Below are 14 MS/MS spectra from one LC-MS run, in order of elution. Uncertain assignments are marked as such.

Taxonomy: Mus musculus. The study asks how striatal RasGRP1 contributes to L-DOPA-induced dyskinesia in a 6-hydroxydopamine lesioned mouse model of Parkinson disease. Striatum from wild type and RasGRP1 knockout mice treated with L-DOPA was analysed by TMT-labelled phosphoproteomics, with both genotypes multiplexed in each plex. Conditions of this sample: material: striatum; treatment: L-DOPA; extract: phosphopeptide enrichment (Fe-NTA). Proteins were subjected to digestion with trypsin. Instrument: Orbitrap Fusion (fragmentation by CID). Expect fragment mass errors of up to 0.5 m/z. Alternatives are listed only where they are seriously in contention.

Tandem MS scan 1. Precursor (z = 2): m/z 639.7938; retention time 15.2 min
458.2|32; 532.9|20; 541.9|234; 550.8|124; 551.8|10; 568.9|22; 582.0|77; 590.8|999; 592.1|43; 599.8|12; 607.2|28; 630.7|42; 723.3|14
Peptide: [TMT6plex]-S[Phospho]RTS[Phospho]PVSR
Conf.: very low
Not ruled out: [TMT6plex]-SRT[Phospho]S[Phospho]PVSR (very low); [TMT6plex]-SRTS[Phospho]PVS[Phospho]R (very low)
The peaks do not settle the modification site.
Peak annotations, assuming the first:
mz,ion
590.8,p-98^2
630.7,p-18^2
458.2,y4
607.2,y5-18
723.3,b4-98

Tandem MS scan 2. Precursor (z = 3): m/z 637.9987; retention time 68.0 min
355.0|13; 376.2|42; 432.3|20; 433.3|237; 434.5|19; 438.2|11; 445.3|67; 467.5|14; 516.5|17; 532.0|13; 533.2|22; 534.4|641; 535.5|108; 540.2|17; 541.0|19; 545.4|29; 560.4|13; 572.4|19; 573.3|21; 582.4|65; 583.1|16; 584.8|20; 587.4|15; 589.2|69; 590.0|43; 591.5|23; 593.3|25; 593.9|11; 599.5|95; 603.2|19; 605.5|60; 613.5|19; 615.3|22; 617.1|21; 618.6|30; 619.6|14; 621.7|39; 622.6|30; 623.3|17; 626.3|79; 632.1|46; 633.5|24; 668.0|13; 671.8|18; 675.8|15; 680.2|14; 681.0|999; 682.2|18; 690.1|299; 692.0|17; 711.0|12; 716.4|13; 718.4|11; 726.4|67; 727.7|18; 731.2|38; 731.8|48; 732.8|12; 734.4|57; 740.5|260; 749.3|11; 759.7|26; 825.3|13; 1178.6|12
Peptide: [TMT6plex]-SQPTT[Phospho]PQETVTGK[TMT6plex]
Conf.: moderate
Not ruled out: [TMT6plex]-SQPT[Phospho]TPQETVTGK[TMT6plex] (very low)
The peaks do not settle the modification site.
Peak annotations, assuming the first:
mz,ion
681.0,b10-18^2
534.4,y3
690.1,b10^2
740.5,b11^2
433.3,y2
535.5,y3 M+1
726.4,b5-98
445.3,b2
590.0,b8^2
376.2,y1
633.5,y4
591.5,b9-98^2
432.3,y6^2
434.5,y2 M+1
1178.6,b8

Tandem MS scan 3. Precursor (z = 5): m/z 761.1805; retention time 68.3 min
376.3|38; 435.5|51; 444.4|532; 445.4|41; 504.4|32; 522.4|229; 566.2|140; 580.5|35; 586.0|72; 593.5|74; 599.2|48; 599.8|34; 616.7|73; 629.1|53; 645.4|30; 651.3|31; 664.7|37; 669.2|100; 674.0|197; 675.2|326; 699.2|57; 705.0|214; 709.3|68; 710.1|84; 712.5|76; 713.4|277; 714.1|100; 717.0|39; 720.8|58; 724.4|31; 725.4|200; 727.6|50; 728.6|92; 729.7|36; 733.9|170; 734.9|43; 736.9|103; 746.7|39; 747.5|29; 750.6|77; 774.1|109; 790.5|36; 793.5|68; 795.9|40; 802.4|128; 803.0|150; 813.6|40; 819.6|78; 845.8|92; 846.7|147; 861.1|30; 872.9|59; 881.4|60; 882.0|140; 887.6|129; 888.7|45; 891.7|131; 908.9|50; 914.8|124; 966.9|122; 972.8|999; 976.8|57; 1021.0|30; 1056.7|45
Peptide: [TMT6plex]-K[TMT6plex]LSSSES[Phospho]PAPDTGSSAASGEADTSRPGTQQK[TMT6plex]
Conf.: low
Not ruled out: [TMT6plex]-K[TMT6plex]LSS[Phospho]SESPAPDTGSSAASGEADTSRPGTQQK[TMT6plex] (very low); [TMT6plex]-K[TMT6plex]LSSS[Phospho]ESPAPDTGSSAASGEADTSRPGTQQK[TMT6plex] (very low); [TMT6plex]-K[TMT6plex]LS[Phospho]SSESPAPDTGSSAASGEADTSRPGTQQK[TMT6plex] (very low)
The peaks do not settle the modification site.
Peak annotations, assuming the first:
mz,ion
972.8,b25^3
444.4,y6^2
522.4,y7^2
674.0,y10^2
887.6,y6
802.4,y13^2
774.1,y12^2
1056.7,b17^2
888.7,y6 M+1
376.3,y1
790.5,y5
580.5,b7-98^2
504.4,y2
1021.0,b16^2

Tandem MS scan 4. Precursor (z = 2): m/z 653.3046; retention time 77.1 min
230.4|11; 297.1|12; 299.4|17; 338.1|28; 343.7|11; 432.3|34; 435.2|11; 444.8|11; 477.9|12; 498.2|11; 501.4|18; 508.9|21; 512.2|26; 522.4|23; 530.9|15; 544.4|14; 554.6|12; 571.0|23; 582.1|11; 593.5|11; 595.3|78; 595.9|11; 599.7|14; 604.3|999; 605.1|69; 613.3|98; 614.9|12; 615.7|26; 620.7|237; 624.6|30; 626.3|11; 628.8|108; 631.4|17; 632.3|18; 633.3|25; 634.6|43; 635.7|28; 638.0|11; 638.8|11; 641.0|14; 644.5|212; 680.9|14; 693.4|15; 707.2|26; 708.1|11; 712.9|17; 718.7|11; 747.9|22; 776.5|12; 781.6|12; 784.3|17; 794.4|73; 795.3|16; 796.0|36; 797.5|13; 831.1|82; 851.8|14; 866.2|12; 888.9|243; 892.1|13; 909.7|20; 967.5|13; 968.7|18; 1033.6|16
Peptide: [TMT6plex]-S[Phospho]DSNASFLR
Conf.: high
Not ruled out: none close
Monoisotopic mass: 1304.5965 Da
Bond coverage: 3 of 8
Peak annotations:
mz,ion
604.3,p-98^2
644.5,p-18^2
794.4,y7
512.2,b2
522.4,y4
909.7,y8
1033.6,b8-98
795.3,y7 M+1

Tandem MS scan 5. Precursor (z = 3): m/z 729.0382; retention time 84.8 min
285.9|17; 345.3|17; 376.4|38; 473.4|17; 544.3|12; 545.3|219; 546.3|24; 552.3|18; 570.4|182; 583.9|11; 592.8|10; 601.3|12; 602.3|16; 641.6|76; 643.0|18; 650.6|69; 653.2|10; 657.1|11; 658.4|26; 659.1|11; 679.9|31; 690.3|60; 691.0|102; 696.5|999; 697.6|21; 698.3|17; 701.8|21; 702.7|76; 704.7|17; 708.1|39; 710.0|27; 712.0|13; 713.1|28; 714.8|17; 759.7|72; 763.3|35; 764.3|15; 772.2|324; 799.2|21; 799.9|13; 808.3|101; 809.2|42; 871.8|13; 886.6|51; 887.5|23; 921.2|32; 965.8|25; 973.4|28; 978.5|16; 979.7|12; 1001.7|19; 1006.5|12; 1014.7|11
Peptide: [TMT6plex]-DMS[Phospho]PSK[TMT6plex]DNMAPPK[TMT6plex]
Conf.: high
Not ruled out: [TMT6plex]-DMSPS[Phospho]K[TMT6plex]DNMAPPK[TMT6plex] (very low)
The peaks do not settle the modification site.
Monoisotopic mass: 2184.0929 Da
Bond coverage: 6 of 12
Peak annotations, assuming the first:
mz,ion
696.5,p-98^3
772.2,y10^2
545.3,b3-98
570.4,y3
808.3,b11-98^2 or b10^2
759.7,b10-98^2
650.6,b7^2
886.6,y6
376.4,y1
921.2,y12^2
679.9,y8^2
658.4,b8-98^2
546.3,b3-98 M+1
887.5,y6 M+1

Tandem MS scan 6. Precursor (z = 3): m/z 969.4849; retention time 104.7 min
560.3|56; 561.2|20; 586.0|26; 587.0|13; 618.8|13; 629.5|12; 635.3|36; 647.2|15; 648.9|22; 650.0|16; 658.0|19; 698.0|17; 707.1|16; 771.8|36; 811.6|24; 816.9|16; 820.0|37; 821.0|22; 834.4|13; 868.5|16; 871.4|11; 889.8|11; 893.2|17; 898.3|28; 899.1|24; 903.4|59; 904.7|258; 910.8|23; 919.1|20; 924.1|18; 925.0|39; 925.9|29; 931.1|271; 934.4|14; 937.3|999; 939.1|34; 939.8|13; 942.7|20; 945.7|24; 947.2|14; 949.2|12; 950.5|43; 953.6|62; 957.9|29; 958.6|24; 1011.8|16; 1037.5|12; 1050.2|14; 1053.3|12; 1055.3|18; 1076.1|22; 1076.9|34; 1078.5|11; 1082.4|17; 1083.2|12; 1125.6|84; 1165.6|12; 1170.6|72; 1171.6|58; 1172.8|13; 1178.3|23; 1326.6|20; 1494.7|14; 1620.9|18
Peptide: [TMT6plex]-TESVTSGPLS[Phospho]PEGS[Phospho]PSK[TMT6plex]SPSK[TMT6plex]
Conf.: low
Not ruled out: [TMT6plex]-TESVTSGPLS[Phospho]PEGSPSK[TMT6plex]S[Phospho]PSK[TMT6plex] (very low); [TMT6plex]-TESVTSGPLS[Phospho]PEGSPS[Phospho]K[TMT6plex]SPSK[TMT6plex] (very low)
The peaks do not settle the modification site.
Peak annotations, assuming the first:
mz,ion
937.3,p-98^3
1170.6,b10-98
1171.6,b10-98 M+1
560.3,y3
820.0,y11^2
561.2,y3 M+1

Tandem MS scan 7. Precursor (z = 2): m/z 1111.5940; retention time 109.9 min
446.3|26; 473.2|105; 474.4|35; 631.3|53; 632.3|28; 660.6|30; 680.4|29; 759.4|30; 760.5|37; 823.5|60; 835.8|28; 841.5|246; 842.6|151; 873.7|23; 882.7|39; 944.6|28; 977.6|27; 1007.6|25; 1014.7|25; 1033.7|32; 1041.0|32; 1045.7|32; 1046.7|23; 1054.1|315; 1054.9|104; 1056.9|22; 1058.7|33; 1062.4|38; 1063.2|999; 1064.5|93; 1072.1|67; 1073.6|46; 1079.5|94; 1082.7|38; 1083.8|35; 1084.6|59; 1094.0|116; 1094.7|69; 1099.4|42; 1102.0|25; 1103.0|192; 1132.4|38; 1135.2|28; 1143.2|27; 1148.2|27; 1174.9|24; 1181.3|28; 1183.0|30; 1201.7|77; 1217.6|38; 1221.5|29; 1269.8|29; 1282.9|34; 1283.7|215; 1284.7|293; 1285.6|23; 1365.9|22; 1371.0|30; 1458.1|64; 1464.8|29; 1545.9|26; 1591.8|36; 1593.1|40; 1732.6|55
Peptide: [TMT6plex]-SETLVNAQQT[Phospho]PLGTPK[TMT6plex]
Conf.: very high
Not ruled out: none close
Monoisotopic mass: 2221.1761 Da
Bond coverage: 5 of 15
Peak annotations:
mz,ion
841.5,y6
1283.7,b10-98
842.6,y6 M+1
473.2,y2
823.5,y6-18
631.3,y4
1132.4,y8-18
1591.8,b12
474.4,y2 M+1
759.4,b5
1464.8,y12-98
446.3,b2
1365.9,y11-98

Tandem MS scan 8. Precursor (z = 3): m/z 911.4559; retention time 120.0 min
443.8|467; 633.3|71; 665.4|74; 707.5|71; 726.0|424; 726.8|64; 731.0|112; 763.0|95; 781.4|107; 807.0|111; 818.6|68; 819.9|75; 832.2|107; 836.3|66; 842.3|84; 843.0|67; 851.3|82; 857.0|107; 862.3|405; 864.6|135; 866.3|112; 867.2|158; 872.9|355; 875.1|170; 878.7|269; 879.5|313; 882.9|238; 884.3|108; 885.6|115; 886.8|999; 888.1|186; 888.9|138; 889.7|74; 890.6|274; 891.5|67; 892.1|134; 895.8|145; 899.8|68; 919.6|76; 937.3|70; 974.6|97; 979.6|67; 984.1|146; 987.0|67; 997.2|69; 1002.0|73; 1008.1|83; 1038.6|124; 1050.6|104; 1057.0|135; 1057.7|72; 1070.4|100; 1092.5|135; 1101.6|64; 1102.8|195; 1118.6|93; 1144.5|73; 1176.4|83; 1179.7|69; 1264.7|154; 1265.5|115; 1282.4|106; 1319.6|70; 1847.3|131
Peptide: [TMT6plex]-SQGGGDSVS[Phospho]PTPPEGLAPGVEAGK[TMT6plex]
Conf.: moderate
Not ruled out: [TMT6plex]-SQGGGDSVSPT[Phospho]PPEGLAPGVEAGK[TMT6plex] (very low); [TMT6plex]-SQGGGDS[Phospho]VSPTPPEGLAPGVEAGK[TMT6plex] (very low)
The peaks do not settle the modification site.
Peak annotations, assuming the first:
mz,ion
886.8,y7
443.8,y7^2
726.0,y13^2
875.1,b17-98^2
1264.7,b11-18
1038.6,y20-98^2
1265.5,b11-18 M+1
832.2,b15^2
1282.4,b11
1070.4,y9
1144.5,y22^2
633.3,y4
818.6,b7
1101.6,b22-98^2

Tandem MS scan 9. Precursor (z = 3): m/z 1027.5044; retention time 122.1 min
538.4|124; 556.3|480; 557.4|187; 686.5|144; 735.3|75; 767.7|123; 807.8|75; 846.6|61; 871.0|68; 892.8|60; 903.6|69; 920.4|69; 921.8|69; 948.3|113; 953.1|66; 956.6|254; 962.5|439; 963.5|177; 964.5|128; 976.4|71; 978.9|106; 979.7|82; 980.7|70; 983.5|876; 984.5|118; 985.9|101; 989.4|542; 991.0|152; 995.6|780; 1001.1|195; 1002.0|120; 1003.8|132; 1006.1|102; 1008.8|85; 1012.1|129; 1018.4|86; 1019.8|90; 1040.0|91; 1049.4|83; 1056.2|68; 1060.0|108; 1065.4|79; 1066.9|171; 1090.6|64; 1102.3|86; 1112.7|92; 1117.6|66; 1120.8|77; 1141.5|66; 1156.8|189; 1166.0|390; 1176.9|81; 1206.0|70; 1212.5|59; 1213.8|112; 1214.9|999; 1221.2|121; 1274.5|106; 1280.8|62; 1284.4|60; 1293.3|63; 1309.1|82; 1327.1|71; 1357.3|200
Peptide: none found

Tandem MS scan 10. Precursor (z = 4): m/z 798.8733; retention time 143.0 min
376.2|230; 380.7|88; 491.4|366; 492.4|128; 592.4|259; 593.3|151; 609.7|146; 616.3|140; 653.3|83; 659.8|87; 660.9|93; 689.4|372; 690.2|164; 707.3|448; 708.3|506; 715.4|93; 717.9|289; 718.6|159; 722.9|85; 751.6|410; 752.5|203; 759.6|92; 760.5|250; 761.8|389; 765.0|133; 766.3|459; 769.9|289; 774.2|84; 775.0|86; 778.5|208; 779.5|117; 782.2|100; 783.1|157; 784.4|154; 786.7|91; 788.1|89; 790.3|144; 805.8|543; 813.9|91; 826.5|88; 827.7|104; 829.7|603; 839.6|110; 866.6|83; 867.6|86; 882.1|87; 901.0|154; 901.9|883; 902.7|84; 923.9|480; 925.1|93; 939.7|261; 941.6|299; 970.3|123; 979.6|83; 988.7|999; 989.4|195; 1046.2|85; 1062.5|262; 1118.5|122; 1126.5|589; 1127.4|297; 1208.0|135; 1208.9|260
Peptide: [TMT6plex]-K[TMT6plex]DSEGY[Phospho]SESPDLEFEYADTDK[TMT6plex]
Conf.: low
Not ruled out: [TMT6plex]-K[TMT6plex]DSEGYS[Phospho]ESPDLEFEYADTDK[TMT6plex] (very low); [TMT6plex]-K[TMT6plex]DS[Phospho]EGYSESPDLEFEYADTDK[TMT6plex] (very low); [TMT6plex]-K[TMT6plex]DSEGYSES[Phospho]PDLEFEYADTDK[TMT6plex] (very low)
The peaks do not settle the modification site.
Peak annotations, assuming the first:
mz,ion
988.7,b13^2
1126.5,b15^2
923.9,b12^2
707.3,y4
761.8,b9^2 or a3
491.4,y2
941.6,y6
717.9,b8^2
592.4,y3
760.5,y5-18
376.2,y1
778.5,y5
1208.0,b16^2
492.4,y2 M+1
779.5,y5 M+1
788.1,y11^2
867.6,b11^2
653.3,b7^2

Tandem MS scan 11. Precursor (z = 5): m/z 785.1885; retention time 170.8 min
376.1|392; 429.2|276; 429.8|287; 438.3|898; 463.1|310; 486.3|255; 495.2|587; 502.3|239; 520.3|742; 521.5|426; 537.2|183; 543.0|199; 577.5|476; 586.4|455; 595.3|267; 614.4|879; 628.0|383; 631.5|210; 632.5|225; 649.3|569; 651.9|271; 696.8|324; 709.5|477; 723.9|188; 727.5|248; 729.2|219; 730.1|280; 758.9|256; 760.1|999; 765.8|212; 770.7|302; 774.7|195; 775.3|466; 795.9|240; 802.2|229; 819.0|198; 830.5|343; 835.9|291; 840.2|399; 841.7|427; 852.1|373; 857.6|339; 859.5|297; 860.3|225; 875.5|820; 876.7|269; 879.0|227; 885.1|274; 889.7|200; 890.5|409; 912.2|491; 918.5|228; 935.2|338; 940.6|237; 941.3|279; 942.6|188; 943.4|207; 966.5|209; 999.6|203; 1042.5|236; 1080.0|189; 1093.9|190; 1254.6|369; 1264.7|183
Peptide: [TMT6plex]-AELAPETTET[Phospho]PVETPETVQATDLSLNPEEGSK[TMT6plex]
Conf.: moderate
Not ruled out: [TMT6plex]-AELAPETTETPVET[Phospho]PETVQATDLSLNPEEGSK[TMT6plex] (very low)
The peaks do not settle the modification site.
Peak annotations, assuming the first:
mz,ion
760.1,y12^2
438.3,y6^2
614.4,b4
875.5,y6
520.3,y3
495.2,y7^2
649.3,y4
709.5,y11^2
376.1,y1
1254.6,b10-98
463.1,y2
859.5,y14^2
941.3,b7
651.9,y10^2
595.3,y9^2
502.3,y3-18
1042.5,b8
765.8,p-98^5
1093.9,b18-18^2

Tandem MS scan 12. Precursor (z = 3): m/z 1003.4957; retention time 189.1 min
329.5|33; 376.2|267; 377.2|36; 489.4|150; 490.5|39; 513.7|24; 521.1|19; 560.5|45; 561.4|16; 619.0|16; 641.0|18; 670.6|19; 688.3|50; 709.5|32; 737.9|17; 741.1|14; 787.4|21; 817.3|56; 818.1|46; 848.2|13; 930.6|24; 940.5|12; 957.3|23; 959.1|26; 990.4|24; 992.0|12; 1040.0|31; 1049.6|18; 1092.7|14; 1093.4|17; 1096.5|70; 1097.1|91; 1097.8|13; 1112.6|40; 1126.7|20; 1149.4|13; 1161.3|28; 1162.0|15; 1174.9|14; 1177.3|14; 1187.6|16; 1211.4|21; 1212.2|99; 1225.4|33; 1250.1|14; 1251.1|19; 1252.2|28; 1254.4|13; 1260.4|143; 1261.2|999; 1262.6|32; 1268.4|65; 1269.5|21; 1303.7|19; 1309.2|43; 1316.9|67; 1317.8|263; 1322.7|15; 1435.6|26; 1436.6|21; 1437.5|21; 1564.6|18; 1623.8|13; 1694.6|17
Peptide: [TMT6plex]-VPSPVS[Phospho]SEDDLQEEEQLEQAIK[TMT6plex]
Conf.: low
Not ruled out: [TMT6plex]-VPSPVSS[Phospho]EDDLQEEEQLEQAIK[TMT6plex] (very low); [TMT6plex]-VPS[Phospho]PVSSEDDLQEEEQLEQAIK[TMT6plex] (very low)
The peaks do not settle the modification site.
Peak annotations, assuming the first:
mz,ion
376.2,y1
489.4,y2
1260.4,b20^2
1096.5,b17^2
1268.4,b21-98^2
688.3,y4
560.5,y3
490.5,y2 M+1
377.2,y1 M+1
329.5,b1
1225.4,b19^2
709.5,b5
1040.0,b16^2
1161.3,b18^2
1435.6,b11
959.1,y14^2
930.6,y6
787.4,y11^2
1436.6,b11 M+1
561.4,y3 M+1

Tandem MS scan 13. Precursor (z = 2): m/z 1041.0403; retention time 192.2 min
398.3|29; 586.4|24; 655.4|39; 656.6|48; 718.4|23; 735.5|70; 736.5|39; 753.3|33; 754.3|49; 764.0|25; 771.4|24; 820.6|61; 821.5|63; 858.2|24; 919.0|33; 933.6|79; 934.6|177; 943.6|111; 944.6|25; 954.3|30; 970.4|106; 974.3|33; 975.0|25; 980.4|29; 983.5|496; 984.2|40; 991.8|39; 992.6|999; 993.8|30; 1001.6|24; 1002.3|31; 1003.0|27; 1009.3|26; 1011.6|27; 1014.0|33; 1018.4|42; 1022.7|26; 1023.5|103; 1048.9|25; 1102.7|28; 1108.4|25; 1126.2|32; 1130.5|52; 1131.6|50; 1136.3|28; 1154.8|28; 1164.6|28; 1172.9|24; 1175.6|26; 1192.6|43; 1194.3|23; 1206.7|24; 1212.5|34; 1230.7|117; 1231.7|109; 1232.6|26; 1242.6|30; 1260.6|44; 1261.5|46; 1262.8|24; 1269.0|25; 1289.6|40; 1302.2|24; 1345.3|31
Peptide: [TMT6plex]-S[Phospho]VSTS[Phospho]PSILPAYLK[TMT6plex]
Conf.: low
Not ruled out: [TMT6plex]-SVS[Phospho]TS[Phospho]PSILPAYLK[TMT6plex] (very low); [TMT6plex]-SVST[Phospho]S[Phospho]PSILPAYLK[TMT6plex] (very low)
The peaks do not settle the modification site.
Peak annotations, assuming the first:
mz,ion
1230.7,y9
1231.7,y9 M+1
933.6,y6
820.6,y5
1130.5,b8-18
1261.5,b9
1260.6,b10-98
753.3,b5-98
398.3,b2-98
586.4,b4-98

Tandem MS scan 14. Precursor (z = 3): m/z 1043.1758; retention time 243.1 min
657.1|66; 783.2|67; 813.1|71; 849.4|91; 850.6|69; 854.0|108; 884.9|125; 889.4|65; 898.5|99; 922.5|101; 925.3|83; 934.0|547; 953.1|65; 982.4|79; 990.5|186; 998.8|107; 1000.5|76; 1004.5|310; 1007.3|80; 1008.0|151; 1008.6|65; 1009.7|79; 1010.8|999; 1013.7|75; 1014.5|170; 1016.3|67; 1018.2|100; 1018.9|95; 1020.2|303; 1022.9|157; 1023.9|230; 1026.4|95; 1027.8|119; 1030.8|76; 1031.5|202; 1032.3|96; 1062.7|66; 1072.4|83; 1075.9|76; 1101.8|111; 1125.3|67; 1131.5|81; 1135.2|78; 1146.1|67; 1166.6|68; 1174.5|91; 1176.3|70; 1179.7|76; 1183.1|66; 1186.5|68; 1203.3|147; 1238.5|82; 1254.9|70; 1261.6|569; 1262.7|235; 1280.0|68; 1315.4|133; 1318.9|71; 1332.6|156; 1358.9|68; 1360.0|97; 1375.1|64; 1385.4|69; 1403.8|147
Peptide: [TMT6plex]-RLSLESEGANEGAT[Phospho]AAPELSALEEAFR
Conf.: moderate
Not ruled out: [TMT6plex]-RLSLES[Phospho]EGANEGATAAPELSALEEAFR (very low); [TMT6plex]-RLS[Phospho]LESEGANEGATAAPELSALEEAFR (very low)
The peaks do not settle the modification site.
Peak annotations, assuming the first:
mz,ion
1010.8,p-98^3
1261.6,y11
934.0,b16^2
1262.7,y11 M+1
1332.6,y12
1403.8,y13 or b25^2
1315.4,y25^2
1101.8,b8 or y22-98^2
854.0,b14-18^2
922.5,y8
898.5,b15^2 or b6-17
1254.9,b23-98^2